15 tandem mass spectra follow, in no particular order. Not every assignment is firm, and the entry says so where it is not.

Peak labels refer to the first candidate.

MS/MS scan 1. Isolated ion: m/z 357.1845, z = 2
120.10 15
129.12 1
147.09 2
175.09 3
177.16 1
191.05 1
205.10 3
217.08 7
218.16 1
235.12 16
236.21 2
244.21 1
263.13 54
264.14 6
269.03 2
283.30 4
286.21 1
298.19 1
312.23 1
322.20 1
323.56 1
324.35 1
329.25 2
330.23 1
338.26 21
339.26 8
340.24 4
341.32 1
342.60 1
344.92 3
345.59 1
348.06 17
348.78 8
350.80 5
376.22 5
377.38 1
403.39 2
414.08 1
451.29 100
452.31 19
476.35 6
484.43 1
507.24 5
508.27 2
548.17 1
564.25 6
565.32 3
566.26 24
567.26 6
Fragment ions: none made
Proposed sequence: not identified

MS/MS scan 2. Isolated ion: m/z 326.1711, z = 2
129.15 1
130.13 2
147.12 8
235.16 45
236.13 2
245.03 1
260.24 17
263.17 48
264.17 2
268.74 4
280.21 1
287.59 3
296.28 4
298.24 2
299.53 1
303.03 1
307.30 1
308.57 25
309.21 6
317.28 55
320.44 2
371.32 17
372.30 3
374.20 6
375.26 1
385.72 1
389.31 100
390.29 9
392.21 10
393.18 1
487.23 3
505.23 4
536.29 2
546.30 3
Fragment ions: none made
Proposed sequence: no peptide assigned

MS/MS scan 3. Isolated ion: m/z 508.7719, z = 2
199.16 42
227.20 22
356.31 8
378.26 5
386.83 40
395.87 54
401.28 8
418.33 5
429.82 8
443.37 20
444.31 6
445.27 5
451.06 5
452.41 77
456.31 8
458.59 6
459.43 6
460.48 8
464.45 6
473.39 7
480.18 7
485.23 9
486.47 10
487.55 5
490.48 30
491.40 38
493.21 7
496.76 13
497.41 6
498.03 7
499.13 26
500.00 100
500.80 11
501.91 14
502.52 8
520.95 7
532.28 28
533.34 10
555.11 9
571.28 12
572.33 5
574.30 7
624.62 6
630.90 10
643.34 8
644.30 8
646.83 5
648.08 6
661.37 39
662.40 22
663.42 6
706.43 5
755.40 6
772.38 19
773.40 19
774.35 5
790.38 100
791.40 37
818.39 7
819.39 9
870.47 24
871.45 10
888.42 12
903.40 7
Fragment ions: 418.33: y3 | 532.28: y4 | 661.37: y5 | 790.38: y6 | 395.87: y6^2 | 903.40: y7 | 452.41: y7^2 | 227.20: b2 | 356.31: b3 | 485.23: b4 | 755.40: b6 | 870.47: b7 | 401.28: y3-NH3 | 643.34: y5-H2O | 644.30: y5-NH3 | 772.38: y6-H2O | 386.83: y6-H2O^2 | 443.37: y7-H2O^2 | 199.16: a2 | 571.28: a5 | 500.00: parent-H2O^2 | 533.34: y4 13C | 791.40: y6 13C | 871.45: b7 13C
Proposed sequence: LLEENRDK (fairly high)

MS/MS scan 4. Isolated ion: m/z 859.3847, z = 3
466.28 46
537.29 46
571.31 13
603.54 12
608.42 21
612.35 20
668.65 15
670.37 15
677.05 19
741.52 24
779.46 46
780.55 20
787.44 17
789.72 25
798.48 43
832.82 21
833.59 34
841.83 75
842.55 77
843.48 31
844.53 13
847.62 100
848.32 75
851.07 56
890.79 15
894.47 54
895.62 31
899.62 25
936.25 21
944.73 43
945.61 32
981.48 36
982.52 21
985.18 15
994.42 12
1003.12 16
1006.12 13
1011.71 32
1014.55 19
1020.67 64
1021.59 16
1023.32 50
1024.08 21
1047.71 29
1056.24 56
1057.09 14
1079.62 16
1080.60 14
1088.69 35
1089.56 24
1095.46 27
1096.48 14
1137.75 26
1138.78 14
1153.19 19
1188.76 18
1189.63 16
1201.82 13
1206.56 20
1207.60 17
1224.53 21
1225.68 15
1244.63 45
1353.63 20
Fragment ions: 466.28: y4 | 670.37: y6 | 842.55: y8 | 1095.46: y10 | 1224.53: y11 | 1353.63: y12 | 1023.32: y18^2 | 1137.75: y20^2 | 612.35: b11^2 | 1056.24: b19^2 | 741.52: b13^2 or b7-H2O | 1201.82: y21^2 or b22^2 | 843.48: y8 13C | 1096.48: y10 13C | 1225.68: y11 13C
Proposed sequence: SSKIDDLFDSDEERPATGM(ox)SGFR (low)

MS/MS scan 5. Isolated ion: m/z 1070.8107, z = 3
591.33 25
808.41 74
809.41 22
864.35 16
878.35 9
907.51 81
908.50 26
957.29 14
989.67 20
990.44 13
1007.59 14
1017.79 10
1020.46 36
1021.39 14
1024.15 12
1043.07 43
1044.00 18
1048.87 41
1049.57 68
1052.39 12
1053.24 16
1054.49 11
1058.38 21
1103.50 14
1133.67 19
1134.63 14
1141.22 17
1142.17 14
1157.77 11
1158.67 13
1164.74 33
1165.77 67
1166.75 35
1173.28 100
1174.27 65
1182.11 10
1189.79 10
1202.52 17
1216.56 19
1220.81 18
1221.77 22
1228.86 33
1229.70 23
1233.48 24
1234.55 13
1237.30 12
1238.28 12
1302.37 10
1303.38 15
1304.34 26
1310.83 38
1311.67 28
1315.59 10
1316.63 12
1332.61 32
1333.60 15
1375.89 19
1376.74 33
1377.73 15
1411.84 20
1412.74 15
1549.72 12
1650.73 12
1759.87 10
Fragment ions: none made
Proposed sequence: no confident match

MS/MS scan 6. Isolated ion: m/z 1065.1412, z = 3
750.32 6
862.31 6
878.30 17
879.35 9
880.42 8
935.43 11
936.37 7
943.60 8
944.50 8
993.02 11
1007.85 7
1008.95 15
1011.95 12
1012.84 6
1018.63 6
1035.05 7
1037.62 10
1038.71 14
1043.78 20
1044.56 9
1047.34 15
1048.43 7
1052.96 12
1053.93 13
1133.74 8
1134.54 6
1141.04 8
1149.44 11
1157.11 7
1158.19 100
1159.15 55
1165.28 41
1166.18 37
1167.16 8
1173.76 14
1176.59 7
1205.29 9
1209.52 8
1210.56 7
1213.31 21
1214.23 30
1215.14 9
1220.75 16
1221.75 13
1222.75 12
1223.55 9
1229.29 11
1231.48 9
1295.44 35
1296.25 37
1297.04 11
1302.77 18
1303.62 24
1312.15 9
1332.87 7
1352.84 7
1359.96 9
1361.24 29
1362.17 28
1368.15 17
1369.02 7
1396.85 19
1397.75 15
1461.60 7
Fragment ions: none made
Proposed sequence: no confident match

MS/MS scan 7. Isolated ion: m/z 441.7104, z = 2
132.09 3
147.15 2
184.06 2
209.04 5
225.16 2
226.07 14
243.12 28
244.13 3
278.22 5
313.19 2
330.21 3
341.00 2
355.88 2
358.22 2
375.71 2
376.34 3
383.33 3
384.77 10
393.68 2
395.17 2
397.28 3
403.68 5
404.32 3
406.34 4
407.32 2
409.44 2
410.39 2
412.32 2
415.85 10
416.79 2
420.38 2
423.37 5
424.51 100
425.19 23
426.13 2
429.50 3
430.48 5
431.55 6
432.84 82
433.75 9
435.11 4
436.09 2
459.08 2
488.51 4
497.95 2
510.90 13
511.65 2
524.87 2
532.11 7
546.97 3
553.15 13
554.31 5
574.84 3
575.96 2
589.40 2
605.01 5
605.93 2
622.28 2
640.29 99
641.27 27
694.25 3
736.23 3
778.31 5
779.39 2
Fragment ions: 147.15: y1 | 278.22: y2 | 406.34: y3 | 553.15: y4 | 640.29: y5 | 384.77: y6^2 | 243.12: b2 | 330.21: b3 | 736.23: b6 | 225.16: b2-H2O | 226.07: b2-NH3 | 432.84: parent-H2O^2 | 554.31: y4 13C | 641.27: y5 13C
Proposed sequence: NQSFQMK (fairly high)

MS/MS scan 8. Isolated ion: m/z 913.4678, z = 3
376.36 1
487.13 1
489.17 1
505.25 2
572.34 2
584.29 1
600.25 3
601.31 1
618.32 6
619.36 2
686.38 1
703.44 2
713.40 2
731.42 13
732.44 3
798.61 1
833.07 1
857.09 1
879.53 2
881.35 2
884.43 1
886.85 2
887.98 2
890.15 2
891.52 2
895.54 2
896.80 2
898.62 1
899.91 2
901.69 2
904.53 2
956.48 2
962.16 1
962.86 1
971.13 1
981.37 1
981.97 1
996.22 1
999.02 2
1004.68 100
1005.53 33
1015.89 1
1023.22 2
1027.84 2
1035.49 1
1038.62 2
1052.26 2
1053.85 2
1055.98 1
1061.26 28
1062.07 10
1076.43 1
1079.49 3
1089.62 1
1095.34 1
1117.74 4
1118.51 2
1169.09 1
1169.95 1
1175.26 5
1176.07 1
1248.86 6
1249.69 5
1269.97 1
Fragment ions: none made
Proposed sequence: unknown

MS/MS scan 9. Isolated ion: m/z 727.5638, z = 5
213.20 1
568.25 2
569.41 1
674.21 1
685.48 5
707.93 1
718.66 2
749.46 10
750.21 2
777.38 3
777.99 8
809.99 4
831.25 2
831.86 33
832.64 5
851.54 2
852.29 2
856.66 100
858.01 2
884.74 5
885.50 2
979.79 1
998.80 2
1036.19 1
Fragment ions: 998.80: y26^3 | 213.20: b2 | 749.46: y20-H2O^3 or y20-NH3^3
Proposed sequence: VLVSELGEDWQDKFEQFDDKPFAAASIGQVHK (low)

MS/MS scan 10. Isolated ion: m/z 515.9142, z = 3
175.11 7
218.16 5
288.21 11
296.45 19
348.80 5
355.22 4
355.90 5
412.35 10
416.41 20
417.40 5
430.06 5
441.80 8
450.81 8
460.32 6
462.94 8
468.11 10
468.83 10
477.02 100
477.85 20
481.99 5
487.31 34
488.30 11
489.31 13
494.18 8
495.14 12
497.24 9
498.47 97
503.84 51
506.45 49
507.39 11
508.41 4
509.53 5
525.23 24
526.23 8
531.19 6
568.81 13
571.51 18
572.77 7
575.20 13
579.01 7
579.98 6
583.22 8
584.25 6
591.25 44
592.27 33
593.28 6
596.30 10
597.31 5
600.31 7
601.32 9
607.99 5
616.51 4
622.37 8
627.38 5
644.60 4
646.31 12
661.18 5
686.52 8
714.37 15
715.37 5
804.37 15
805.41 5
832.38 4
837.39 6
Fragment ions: 175.11: y1 | 531.19: y4 | 646.31: y5 | 832.38: y6 | 460.32: y7^2 | 627.38: b6 | 714.37: b7 | 450.81: b8^2 | 572.77: b10^2 | 622.37: b11^2 | 441.80: b8-H2O^2 | 715.37: b7 13C
Proposed sequence: HSSITTSWDEVQR (fairly high)

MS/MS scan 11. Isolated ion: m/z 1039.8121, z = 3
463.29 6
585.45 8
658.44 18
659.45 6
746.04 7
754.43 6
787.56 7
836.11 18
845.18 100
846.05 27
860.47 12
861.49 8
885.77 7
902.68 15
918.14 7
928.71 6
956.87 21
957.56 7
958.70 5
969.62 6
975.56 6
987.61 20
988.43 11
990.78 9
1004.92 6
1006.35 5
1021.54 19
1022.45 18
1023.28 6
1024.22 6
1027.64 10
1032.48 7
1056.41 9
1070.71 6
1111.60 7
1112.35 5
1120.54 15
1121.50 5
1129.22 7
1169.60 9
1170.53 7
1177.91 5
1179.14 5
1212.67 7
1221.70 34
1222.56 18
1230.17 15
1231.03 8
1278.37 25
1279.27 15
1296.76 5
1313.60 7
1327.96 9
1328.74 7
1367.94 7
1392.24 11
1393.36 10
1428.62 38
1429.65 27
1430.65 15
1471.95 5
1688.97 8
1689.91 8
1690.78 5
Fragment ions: none made
Proposed sequence: unidentified

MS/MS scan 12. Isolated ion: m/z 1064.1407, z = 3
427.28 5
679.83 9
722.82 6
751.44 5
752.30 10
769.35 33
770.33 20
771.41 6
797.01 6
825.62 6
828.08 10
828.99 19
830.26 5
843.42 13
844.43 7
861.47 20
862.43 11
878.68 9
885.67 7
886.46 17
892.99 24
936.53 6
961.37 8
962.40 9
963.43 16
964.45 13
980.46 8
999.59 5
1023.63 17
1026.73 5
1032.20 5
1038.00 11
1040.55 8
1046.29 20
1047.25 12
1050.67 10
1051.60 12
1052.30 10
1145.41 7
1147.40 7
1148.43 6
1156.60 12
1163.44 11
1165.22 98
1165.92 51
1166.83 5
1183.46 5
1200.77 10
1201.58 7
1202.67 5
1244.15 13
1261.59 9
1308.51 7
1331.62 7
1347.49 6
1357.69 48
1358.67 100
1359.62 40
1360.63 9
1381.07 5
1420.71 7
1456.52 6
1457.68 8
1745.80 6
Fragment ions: none made
Proposed sequence: unidentified

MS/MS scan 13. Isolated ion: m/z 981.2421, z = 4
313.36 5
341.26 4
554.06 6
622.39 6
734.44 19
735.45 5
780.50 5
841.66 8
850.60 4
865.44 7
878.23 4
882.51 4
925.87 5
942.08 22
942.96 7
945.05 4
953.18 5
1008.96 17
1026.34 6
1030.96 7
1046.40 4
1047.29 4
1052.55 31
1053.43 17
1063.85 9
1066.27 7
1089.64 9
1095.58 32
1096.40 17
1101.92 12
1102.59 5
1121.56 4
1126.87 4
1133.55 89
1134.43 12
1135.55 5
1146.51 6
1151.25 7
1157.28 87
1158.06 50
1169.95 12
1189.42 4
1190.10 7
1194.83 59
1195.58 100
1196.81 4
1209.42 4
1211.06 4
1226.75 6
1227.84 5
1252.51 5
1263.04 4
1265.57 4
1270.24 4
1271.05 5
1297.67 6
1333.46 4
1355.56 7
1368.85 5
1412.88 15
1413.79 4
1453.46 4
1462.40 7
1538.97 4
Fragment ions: none made
Proposed sequence: none found

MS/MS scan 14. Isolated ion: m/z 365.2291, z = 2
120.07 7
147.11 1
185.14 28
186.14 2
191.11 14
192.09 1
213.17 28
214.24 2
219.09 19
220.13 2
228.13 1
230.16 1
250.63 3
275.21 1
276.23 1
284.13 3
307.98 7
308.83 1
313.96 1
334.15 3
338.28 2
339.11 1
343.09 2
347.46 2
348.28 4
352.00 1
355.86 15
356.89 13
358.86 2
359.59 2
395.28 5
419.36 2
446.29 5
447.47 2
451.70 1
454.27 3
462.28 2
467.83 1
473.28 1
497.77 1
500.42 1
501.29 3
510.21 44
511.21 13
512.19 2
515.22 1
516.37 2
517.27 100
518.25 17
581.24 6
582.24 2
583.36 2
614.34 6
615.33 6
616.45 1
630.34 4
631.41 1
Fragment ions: 446.29: y4 | 517.27: y5 | 630.34: y6 | 213.17: b2 | 284.13: b3 | 454.27: b5 | 185.14: a2 | 518.25: y5 13C | 631.41: y6 13C
Proposed sequence: VIAGLEK (medium)

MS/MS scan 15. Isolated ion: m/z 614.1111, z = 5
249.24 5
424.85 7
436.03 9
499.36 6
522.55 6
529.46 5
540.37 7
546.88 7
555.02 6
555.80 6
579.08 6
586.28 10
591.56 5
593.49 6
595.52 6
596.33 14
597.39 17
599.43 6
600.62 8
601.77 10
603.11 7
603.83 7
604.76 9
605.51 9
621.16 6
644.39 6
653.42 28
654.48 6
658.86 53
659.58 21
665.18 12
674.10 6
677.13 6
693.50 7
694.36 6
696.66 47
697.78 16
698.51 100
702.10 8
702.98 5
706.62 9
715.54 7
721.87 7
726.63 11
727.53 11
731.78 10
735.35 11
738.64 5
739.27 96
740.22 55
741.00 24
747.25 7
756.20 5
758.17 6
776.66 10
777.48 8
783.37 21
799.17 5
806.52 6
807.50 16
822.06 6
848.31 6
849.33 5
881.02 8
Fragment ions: none made
Proposed sequence: unknown

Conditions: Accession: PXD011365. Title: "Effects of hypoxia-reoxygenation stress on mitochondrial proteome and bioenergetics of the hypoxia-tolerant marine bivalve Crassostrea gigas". Sample species: Magallana gigas. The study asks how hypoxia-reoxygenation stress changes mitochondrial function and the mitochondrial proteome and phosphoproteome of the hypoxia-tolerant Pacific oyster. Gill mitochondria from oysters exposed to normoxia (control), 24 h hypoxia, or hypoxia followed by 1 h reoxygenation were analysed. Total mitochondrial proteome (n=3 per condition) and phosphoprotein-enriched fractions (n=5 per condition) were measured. Protease used: trypsin. MS2 resolution: low (0.5 m/z tolerance).